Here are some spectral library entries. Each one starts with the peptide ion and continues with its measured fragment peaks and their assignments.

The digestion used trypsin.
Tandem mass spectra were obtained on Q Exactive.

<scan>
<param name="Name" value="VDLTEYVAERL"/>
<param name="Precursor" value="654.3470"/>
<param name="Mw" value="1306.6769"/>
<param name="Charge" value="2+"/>
<m_z>136.075 169.097 175.118 187.107 187.144 197.128 201.123 215.102 215.138 229.118 231.097 288.202 312.154 328.184 411.222 488.281 587.350 750.412 766.370 867.418 879.454 980.502 1093.589 1208.610</m_z>
<int>22.6 6.2 23.4 18.1 9.4 7.1 17.1 34.5 11.8 6.4 6.0 10.6 12.2 2.7 5.6 45.9 51.0 98.1 5.8 3.1 87.7 100.0 28.7 30.0</int>
<label>"imm. Y" "" "" "a(2)" "int LT-CO" "int LT-H2O" "int DL-CO" "b(2)" "int LT" "int DL" "int TE" "y(2)" "" "b(3)" "b(4)-H2O" "y(4)" "y(5)" "y(6)" "" "" "y(7)" "y(8)" "y(9)" "y(10)"</label>
</scan>
Chance of being right: 99%

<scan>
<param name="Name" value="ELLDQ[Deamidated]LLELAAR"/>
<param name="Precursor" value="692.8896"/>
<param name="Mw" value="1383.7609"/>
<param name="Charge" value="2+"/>
<m_z>133.086 136.076 175.119 177.112 201.124 215.139 225.124 229.119 243.134 245.077 302.764 317.194 358.161 430.278 559.321 672.403 785.490 914.532 1029.556 1142.646</m_z>
<int>100.0 5.9 20.1 24.6 3.9 44.3 1.7 7.6 20.9 1.8 5.2 1.9 13.8 14.0 21.7 41.9 21.1 19.4 37.6 27.0</int>
<label>"" "" "y(1)" "" "int LD-CO" "a(2)" "b(2)-H2O" "int LD" "b(2)" "int DQ[Deamidated]" "" "y(3)" "int LDQ[Deamidated]" "y(4)" "y(5)" "y(6)" "y(7)" "y(8)" "y(9)" "y(10)"</label>
</scan>
Chance of being right: 99%